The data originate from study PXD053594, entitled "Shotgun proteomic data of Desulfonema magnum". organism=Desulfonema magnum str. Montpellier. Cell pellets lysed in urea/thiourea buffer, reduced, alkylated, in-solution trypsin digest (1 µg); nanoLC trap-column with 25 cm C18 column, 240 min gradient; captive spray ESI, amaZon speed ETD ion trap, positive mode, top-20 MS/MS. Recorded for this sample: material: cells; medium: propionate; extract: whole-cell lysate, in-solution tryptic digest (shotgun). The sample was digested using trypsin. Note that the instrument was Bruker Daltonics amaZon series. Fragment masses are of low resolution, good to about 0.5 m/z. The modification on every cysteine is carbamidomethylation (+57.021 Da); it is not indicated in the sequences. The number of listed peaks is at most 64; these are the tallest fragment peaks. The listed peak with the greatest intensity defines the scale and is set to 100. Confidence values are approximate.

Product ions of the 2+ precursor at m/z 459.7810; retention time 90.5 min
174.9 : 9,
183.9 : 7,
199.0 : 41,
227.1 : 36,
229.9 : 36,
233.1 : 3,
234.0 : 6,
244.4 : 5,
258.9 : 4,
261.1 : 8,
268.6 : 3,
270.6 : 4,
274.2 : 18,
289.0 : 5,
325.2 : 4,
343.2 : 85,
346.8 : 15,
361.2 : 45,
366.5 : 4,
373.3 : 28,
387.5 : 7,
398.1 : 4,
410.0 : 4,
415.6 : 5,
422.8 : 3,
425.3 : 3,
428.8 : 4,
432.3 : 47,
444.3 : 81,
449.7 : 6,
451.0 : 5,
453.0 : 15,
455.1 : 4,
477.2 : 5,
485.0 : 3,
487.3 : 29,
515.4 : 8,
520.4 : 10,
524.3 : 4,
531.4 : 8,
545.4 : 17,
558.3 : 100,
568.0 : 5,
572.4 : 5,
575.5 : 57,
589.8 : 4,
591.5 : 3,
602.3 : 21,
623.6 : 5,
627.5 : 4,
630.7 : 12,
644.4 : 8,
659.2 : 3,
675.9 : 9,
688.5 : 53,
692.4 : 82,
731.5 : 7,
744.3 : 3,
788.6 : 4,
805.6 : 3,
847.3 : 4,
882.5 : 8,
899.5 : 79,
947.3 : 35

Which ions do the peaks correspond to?
y1 174.9, y3 361.2, y4 432.3, y5 545.4, y6 692.4, y6^2 346.8, b2 227.1, b4 487.3, b5 558.3, b7 744.3, a2 199.0

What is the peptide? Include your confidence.
* ILFLAGER	near certain